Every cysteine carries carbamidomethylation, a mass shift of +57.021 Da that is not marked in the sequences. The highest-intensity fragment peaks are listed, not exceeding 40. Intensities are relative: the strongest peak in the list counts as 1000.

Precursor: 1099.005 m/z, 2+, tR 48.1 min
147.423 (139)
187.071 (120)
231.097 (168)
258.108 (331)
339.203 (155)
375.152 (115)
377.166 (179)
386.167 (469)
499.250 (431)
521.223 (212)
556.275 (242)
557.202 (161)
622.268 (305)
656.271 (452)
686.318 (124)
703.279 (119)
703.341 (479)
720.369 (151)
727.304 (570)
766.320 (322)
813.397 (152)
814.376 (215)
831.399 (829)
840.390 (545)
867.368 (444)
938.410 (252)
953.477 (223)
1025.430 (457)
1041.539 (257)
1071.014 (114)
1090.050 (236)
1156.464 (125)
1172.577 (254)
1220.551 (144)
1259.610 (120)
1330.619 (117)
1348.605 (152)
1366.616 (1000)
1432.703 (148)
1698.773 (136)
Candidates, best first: {"DAAQLGFQPLMSATGSTGSTEGA": "99%"}
Mods: none
Explained intensity: 70%
Order not fixed by the main ion series: D1-A2, P9-L10, G15-S16, G18-S19, T20-A23
Annotated peaks:
187.071 → b2+
231.097 → int. TE
258.108 → b3+
339.203 → int. QPL
375.152 → int. GSTE
377.166 → y4+
386.167 → b4+
499.250 → b5+
521.223 → y6+
556.275 → b6+
622.268 → y7+
686.318 → b7-NH3+
703.341 → b7+
766.320 → y9+
814.376 → b8-NH3+
831.399 → b8+
867.368 → y10+
938.410 → y11+
1025.430 → y12+
1041.539 → b10+
1172.577 → b11+
1259.610 → b12+
1348.605 → y15-H2O+
1366.616 → y15+
1698.773 → y18+

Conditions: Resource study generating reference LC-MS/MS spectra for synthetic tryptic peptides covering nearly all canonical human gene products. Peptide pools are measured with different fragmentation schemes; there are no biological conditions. The sample: run type: standard. Ions fragmented via HCD. Source: synthetic peptides.